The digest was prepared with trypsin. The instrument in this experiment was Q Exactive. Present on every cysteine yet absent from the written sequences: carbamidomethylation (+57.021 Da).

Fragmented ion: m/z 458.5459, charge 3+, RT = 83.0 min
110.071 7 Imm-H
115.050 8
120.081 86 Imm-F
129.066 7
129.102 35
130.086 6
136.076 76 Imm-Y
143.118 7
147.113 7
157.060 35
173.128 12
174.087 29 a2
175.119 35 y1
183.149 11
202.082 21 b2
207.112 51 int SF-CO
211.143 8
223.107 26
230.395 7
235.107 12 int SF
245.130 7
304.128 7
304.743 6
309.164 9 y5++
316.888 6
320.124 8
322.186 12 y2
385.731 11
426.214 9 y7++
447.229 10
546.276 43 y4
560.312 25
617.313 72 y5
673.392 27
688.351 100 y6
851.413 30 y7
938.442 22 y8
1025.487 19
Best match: NSFSSYAASHFR, probability 99%
Molecular formula: C61H84N18O19 | Theoretical neutral mass: 1372.6160 Da | Precursor error: -0.1 ppm | Share of listed intensity explained: 68% | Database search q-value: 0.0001 | Residues the ladder does not order: N1-S2, F3-S4, S9-H10